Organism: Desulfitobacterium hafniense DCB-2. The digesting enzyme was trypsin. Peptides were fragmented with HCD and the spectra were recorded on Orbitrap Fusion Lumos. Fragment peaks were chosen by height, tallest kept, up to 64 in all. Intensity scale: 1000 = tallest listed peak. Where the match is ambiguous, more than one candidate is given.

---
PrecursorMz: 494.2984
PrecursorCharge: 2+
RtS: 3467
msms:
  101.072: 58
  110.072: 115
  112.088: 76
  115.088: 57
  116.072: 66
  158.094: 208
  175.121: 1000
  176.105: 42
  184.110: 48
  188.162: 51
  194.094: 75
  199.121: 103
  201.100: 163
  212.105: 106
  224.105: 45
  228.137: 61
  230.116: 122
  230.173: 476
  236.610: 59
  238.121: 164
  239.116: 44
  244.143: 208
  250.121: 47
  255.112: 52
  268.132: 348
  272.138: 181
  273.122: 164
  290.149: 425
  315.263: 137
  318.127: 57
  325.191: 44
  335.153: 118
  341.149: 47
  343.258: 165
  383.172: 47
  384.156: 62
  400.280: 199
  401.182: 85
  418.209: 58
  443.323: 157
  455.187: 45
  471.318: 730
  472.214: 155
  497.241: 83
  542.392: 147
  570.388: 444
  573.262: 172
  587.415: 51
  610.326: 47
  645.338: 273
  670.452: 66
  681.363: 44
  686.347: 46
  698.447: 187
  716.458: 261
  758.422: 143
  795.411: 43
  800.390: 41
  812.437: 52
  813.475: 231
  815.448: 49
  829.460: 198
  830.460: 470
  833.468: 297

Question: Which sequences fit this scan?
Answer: [TMT6plex]-LGAVQN[Deamidated]R
Probability: 99%

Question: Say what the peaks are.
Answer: 101.072 [Q immonium], 112.088 [R-NH3 immonium], 158.094 [y1-NH3], 175.121 [y1], 228.137 [internal VQ], 230.173 [tag ion], 272.138 [y2-H2O], 273.122 [y2-NH3], 290.149 [y2], 315.263 [a1], 343.258 [b1], 400.280 [b2], 401.182 [y3-NH3], 418.209 [y3], 443.323 [a3], 471.318 [b3], 542.392 [a4], 570.388 [b4], 645.338 [y6], 670.452 [a5], 698.447 [b5], 813.475 [b6]